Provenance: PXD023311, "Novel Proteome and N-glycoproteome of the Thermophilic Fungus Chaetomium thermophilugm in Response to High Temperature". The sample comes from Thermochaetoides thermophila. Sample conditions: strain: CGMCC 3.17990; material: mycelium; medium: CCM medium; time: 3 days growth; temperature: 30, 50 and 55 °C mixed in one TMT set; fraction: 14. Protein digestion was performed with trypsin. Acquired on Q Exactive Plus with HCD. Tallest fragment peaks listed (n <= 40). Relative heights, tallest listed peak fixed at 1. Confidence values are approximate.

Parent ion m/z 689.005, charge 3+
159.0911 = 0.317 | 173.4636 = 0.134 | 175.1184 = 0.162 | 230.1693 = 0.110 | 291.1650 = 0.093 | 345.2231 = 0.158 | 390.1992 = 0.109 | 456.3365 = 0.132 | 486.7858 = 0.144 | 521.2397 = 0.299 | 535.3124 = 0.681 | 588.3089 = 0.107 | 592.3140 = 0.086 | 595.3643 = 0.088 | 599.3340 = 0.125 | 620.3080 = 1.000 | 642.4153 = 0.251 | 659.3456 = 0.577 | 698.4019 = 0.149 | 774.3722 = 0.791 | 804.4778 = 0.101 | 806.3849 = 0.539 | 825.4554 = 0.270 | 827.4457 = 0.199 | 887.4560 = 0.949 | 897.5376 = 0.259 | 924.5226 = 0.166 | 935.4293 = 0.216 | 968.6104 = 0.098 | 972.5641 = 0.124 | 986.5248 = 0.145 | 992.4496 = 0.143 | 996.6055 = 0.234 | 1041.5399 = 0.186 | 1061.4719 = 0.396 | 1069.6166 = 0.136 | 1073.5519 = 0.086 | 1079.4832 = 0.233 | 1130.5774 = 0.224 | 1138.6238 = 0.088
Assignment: (tmt)-C(cam)MVWEGSVLDANEGIR
Estimated confidence: 99%
Alternative assignments: nothing close
Mods: a TMT 6/10/11-plex tag on the N-terminus and carbamidomethylation on C1; Calculated mass: 2063.9971 Da; Explained intensity: 64%; Bonds covered: 13 of 15; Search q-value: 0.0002; Protein: Citrate synthase (CTHT_0010810, G0S0Q0); Organism: Chaetomium thermophilum; Observed mass: 2063.993 Da; Residues whose order the peaks leave open: N12-E13, G14-I15
Peak annotations:
- 175.1184: y1
- 345.2231: y3
- 588.3089: y5
- 659.3456: y6
- 774.3722: y7
- 887.4560: y8
- 986.5248: y9
- 1073.5519: y10
- 1130.5774: y11
- 390.1992: b1
- 521.2397: b2
- 620.3080: b3
- 806.3849: b4
- 935.4293: b5
- 992.4496: b6
- 1079.4832: b7
- 1061.4719: b7-H2O
- 592.3140: a3
- 159.0911: immonium W
- 230.1693: cleaved tag